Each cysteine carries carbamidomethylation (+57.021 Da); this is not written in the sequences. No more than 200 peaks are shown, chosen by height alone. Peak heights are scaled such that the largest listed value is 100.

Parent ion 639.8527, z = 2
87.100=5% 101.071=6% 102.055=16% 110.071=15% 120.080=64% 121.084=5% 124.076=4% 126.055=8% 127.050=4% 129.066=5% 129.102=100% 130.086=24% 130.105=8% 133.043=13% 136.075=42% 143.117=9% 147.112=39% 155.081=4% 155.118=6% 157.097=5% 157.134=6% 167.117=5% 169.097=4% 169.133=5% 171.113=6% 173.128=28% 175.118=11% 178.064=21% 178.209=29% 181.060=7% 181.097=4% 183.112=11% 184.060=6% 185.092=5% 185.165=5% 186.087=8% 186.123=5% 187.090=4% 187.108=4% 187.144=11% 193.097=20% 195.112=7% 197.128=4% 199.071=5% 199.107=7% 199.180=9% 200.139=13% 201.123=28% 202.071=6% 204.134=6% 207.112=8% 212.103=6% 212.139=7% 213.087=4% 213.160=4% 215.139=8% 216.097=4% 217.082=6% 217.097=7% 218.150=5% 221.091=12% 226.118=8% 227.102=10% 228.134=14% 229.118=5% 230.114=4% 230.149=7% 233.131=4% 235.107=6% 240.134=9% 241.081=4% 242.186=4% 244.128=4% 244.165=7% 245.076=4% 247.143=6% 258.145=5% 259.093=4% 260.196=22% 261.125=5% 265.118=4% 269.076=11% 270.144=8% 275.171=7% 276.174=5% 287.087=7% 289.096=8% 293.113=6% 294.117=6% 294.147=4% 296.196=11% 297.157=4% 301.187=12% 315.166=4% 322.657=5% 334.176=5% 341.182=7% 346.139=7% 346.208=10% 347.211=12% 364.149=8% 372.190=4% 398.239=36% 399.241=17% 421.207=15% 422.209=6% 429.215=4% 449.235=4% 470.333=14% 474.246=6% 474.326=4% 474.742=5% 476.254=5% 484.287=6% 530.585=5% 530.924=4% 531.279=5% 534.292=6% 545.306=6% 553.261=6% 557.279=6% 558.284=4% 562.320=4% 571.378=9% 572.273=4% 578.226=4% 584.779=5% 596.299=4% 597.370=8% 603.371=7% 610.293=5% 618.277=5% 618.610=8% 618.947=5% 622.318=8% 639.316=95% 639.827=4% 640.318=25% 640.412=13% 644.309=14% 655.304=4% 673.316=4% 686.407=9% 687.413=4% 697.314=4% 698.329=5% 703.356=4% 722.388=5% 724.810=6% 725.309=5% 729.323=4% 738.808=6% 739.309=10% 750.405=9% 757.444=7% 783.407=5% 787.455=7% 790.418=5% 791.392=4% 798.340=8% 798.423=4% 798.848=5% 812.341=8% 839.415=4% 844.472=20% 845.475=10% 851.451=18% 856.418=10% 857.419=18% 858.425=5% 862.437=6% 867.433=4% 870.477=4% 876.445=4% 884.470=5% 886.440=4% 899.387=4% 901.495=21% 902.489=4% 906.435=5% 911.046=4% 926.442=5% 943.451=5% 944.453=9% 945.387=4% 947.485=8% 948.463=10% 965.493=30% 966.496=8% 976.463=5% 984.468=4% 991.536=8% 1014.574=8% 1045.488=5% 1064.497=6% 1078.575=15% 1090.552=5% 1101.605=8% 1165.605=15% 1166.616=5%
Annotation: immonium E (102.055); y1-H2O (129.102); y1-NH3 (130.086); y1-H2O 13C (130.105); y1 (147.112); a2 (173.128); b2-H2O (183.112); b2 (201.123); y2-H2O (242.186); y2 (260.196); b3-H2O (296.196); internal SLN-H2O (297.157); internal SLN (315.166); y8-H2O++ (474.246); y4 (474.326); y8-H2O++ 13C (474.742); y9-NH3++ (531.279); y5 (603.371); y6-CH4SO (686.407); y6-CH4SO 13C (687.413); y6 (750.405); y7-CH4SO (787.455); y7 (851.451); y8-CH4SO (901.495); y8-CH4SO 13C (902.489); y8-H2O (947.485); y8-NH3 (948.463); y8 (965.493); y8 13C (966.496); y9-CH4SO (1014.574); y9 (1078.575); y10-CH4SO (1101.605); y10 (1165.605); y10 13C (1166.616)
Peptide candidates: {"LSLNTM[Oxidation]ETLLK": "99%"}
PTMs: oxidation on M6; Formula: C55H99N13O19S; Calculated mass: 1277.6901 Da; Precursor error: +0.6 ppm; Explained intensity: 27%; Cleavages seen: 9 of 10; Measured neutral mass: 1277.691 Da

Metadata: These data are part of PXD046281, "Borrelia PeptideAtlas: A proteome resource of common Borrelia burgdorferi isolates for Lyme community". The sample was obtained from Borreliella burgdorferi. Recorded for this sample: run type: fraction series; strain: B31-5A4; extract: total proteome, high pH reversed-phase fractionation; fraction: fraction 4.